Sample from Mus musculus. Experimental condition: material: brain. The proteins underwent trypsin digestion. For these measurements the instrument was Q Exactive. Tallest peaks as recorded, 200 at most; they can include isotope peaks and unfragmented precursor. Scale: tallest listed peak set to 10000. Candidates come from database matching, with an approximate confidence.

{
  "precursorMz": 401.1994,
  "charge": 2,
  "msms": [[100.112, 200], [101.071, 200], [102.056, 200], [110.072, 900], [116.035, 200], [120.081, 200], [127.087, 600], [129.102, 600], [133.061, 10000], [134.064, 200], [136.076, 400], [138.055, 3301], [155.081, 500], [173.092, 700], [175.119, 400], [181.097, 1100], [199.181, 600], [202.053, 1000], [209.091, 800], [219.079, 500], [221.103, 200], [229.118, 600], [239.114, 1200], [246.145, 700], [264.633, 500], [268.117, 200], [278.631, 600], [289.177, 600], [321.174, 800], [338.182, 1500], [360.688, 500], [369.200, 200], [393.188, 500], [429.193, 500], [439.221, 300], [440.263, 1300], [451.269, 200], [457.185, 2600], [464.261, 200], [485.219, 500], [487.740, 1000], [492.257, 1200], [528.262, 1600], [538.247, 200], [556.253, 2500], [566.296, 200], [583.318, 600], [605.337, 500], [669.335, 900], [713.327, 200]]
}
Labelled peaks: 110.07 = imm H, 116.04 = y1-NH3, 133.06 = y1, 134.06 = y1 isotope, 155.08 = b2-CH4SO, 219.08 = b2, 221.10 = internal-TH-H2O, 229.12 = y2-NH3, 239.11 = internal-TH, 246.15 = y2, 278.63 = b5++, 338.18 = internal-THV, 369.20 = p-CH4SO++, 393.19 = b4-CH4SO, 429.19 = a4, 457.19 = b4, 464.26 = y4-H2O, 485.22 = internal-M[Oxidation]THV, 492.26 = b5-CH4SO, 528.26 = a5, 538.25 = b5-H2O, 556.25 = b5, 566.30 = y5-NH3, 583.32 = y5, 605.34 = b6-CH4SO, 669.34 = b6, 713.33 = y6-NH3
Proposed sequence: AM[Oxidation]THVIN
Posterior probability: 0.95
Also possible: -
Monoisotopic mass: 800.3851 Da | Explained intensity: 65% | Backbone bonds with an ion: 4 of 6 | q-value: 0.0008 | Measured neutral mass: 800.384 Da